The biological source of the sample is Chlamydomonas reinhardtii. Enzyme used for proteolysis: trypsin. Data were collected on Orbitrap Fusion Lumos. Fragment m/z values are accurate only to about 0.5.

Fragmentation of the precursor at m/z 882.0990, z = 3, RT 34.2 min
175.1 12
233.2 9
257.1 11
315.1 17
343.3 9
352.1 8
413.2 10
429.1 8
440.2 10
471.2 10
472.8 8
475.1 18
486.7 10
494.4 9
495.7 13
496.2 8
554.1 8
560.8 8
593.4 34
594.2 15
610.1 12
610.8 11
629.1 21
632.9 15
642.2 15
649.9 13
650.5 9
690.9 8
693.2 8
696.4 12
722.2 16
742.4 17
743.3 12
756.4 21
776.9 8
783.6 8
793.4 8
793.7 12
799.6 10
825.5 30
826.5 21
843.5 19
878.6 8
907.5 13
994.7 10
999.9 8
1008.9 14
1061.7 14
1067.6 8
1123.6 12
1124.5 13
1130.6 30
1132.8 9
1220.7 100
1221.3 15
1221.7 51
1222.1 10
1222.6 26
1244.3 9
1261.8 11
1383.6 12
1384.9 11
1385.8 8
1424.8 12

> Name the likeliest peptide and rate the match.
1. FHDATGITFASLYPGC(+57.02)IAETGLFR, probability 99%

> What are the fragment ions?
175.1 y1
257.1 a2
471.2 b4
554.1 b5-H2O
593.4 y5
722.2 y6
742.4 b7
783.6 y14-H2O(2+)
793.4 y7
825.5 b8-H2O
843.5 b8
1008.9 y18(2+)
1061.7 b10
1123.6 y10
1130.6 b11-H2O
1220.7 y11
1261.8 b12
1383.6 y12
1424.8 b13

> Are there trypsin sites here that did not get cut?
It has none.

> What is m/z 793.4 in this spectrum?
That peak, m/z 793.4, is y7: the last 7 residues (AETGLFR), charge 1+.

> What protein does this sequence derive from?
Protochlorophyllide reductase, chloroplastic (PORA, Q39617), residues 289 to 312.